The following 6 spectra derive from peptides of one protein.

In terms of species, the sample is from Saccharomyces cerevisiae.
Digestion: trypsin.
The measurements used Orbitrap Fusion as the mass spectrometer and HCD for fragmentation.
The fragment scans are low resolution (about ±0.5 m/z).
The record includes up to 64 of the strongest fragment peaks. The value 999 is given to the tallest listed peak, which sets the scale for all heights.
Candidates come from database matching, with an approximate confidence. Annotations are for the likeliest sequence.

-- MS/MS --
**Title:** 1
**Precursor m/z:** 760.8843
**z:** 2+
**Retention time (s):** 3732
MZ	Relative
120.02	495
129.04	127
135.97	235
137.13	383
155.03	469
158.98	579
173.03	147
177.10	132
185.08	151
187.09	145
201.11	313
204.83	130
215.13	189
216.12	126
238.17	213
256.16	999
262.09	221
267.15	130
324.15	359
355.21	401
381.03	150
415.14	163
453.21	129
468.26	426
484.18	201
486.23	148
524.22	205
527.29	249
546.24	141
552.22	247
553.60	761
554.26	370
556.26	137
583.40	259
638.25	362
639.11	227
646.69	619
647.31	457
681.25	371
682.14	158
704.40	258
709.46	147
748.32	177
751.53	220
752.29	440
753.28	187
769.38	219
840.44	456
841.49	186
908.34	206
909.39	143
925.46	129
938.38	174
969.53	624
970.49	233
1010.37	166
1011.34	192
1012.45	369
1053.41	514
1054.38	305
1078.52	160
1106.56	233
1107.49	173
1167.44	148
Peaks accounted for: y1-H2O (137.13), y1 (155.03), W immonium (158.98), a2 (201.11), y2-H2O (238.17), y2 (256.16), y3 (355.21), b3 (415.14), y4 (468.26), a4 (524.22), b8²⁺ (527.29), b4 (552.22), y9²⁺ (554.26), y5 (583.40), y10²⁺ (646.69), b5 (681.25), b5 iso1 (682.14), y11²⁺ (704.40), y6 (769.38), y7 (840.44), y7 iso1 (841.49), b7 (938.38), y8 (969.53), y8 iso1 (970.49), b8 (1053.41), b8 iso1 (1054.38), y9 (1106.56), y9 iso1 (1107.49)
Proposed peptide: LDWHEAWDIVTK(+8) - confident

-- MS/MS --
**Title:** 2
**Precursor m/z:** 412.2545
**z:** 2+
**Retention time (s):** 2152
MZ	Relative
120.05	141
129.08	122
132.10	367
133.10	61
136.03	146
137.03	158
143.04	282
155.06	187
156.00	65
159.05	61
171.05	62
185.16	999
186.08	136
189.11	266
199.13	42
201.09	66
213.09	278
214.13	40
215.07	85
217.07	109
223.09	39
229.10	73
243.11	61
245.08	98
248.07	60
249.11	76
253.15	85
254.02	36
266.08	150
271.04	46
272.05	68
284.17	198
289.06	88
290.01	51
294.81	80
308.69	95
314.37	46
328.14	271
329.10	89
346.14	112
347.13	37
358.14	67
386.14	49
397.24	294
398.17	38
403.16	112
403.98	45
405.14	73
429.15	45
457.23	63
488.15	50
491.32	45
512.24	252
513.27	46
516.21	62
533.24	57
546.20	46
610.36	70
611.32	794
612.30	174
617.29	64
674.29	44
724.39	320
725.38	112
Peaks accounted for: y1-H2O (137.03), y1 (155.06), a2 (185.16), b2 (213.09), y2-H2O (266.08), y2 or a3 (284.17), y3 (397.24), y3 iso1 (398.17), parent-H2O²⁺ (403.16), y4 (512.24), y4 iso1 (513.27), y5 (611.32), y5 iso1 (612.30), y6 (724.39), y6 iso1 (725.38)
Proposed peptide: VLVDLEK(+8) - confident

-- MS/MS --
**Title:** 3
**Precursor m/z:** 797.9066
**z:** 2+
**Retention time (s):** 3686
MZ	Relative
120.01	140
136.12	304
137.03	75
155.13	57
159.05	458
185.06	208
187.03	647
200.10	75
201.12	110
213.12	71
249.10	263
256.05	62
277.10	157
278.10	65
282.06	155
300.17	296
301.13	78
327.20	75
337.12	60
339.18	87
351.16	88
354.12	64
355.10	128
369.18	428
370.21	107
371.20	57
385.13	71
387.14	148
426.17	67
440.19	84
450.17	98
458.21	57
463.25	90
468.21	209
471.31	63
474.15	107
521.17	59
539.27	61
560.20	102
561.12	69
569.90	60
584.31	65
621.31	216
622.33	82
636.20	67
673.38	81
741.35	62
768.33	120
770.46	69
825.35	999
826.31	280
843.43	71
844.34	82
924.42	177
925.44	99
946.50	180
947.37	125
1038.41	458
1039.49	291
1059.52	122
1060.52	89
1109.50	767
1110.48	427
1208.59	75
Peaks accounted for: F immonium (120.01), a2 (159.05), y1 (185.06), b2 (187.03), b3-H2O or y2-H2O (282.06), y2 or b3 (300.17), b4-H2O (369.18), b4-H2O iso1 (370.21), y3 or b4 (387.14), a5 (458.21), b5-H2O (468.21), y4 (474.15), b6-H2O (539.27), y5 (621.31), y5 iso1 (622.33), y6 (768.33), b8 (770.46), y7 (825.35), y7 iso1 (826.31), y8 (924.42), y8 iso1 (925.44), a10 (946.50), y9 (1038.41), y9 iso1 (1039.49), y10 (1109.50), y10 iso1 (1110.48)
Proposed peptide: SVLSVANVGFFSSDR(+10) - confident

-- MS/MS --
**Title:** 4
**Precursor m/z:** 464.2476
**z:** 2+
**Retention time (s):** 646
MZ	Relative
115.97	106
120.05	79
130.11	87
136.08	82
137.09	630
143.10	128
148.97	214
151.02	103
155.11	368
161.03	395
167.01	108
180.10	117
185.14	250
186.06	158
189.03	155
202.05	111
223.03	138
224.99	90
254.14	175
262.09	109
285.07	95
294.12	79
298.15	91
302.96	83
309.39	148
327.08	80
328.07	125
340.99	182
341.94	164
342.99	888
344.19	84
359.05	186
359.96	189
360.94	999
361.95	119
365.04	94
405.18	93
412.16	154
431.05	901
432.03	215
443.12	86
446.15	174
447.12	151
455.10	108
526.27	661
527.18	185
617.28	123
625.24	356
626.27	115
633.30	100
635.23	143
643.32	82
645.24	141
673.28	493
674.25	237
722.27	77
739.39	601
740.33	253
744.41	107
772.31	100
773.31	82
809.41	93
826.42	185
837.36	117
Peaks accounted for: a2 (161.03), y1 (185.14), b2 (189.03), b3-H2O (285.07), y2 (298.15), y3 (412.16), y4 (526.27), y4 iso1 (527.18), y5 (625.24), y5 iso1 (626.27), y6-NH3 (722.27), y6 (739.39), y6 iso1 (740.33), y7-NH3 (809.41), y7 (826.42)
Proposed peptide: TSNVNNLR(+10) - confident

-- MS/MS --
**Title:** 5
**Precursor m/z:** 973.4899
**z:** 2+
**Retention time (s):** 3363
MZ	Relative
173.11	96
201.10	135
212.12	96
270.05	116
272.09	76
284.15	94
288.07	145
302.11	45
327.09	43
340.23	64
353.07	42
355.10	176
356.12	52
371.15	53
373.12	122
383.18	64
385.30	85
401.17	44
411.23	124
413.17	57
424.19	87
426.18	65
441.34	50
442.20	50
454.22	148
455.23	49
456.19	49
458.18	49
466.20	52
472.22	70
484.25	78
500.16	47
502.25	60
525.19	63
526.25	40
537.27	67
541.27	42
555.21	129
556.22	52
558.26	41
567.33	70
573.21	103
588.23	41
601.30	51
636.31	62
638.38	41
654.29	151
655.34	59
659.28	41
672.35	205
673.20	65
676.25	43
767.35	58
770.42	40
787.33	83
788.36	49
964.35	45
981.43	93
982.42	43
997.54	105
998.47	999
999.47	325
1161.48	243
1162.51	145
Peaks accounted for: a2 (173.11), b2 (201.10), y2 (212.12), b3-H2O (270.05), b3 (288.07), y3 (340.23), a4 (373.12), b4-H2O (383.18), b4 (401.17), y4 (411.23), b5-H2O (484.25), b5 (502.25), y5-NH3 (541.27), b6-H2O (555.21), y5 (558.26), b6 (573.21), b7-H2O or y6-H2O (654.29), y6 or b7 (672.35), b8-H2O (767.35), y7-NH3 (770.42), y7 (787.33), y7 iso1 (788.36), y9-NH3 (981.43), y9-NH3 iso1 (982.42), y9 (998.47), y9 iso1 (999.47), y10 (1161.48), y10 iso1 (1162.51)
Proposed peptide: AESITAVLYPNDNFAQGK(+8) - confident

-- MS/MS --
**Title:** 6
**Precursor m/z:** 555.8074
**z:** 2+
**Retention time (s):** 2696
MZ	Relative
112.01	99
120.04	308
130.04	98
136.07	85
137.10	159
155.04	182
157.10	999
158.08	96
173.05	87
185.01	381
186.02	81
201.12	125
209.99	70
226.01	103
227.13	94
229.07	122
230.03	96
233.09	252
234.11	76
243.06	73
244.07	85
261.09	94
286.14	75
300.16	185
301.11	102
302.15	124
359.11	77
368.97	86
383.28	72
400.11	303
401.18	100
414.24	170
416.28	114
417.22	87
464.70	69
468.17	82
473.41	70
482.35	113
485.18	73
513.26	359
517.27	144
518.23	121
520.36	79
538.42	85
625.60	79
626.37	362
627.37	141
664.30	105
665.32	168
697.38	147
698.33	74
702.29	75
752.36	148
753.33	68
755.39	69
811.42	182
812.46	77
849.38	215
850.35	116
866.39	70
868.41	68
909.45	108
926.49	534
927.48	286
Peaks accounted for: y1-H2O (137.10), y1 (155.04), a2 (157.10), b2 (185.01), y2 (286.14), b3 (300.16), y3-NH3 (383.28), y3 (400.11), y3 iso1 (401.18), b4 (414.24), b5-NH3 (468.17), b5 (485.18), y4 (513.26), y9²⁺ (520.36), y5 (626.37), y5 iso1 (627.37), y6 (697.38), y6 iso1 (698.33), y7 (811.42), y7 iso1 (812.46), y8-NH3 (909.45), y8 (926.49), y8 iso1 (927.48)
Proposed peptide: ALDNALINMK(+8) - confident

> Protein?
Glycogen phosphorylase (GPH1, P06738).

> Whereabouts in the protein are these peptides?
ALDNALINMK (134-143), TSNVNNLR (294-301), AESITAVLYPNDNFAQGK (331-348), VLVDLEK (403-409), LDWHEAWDIVTK (410-421), SVLSVANVGFFSSDR (872-886).

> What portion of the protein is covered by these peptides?
70 of 902 residues (8%).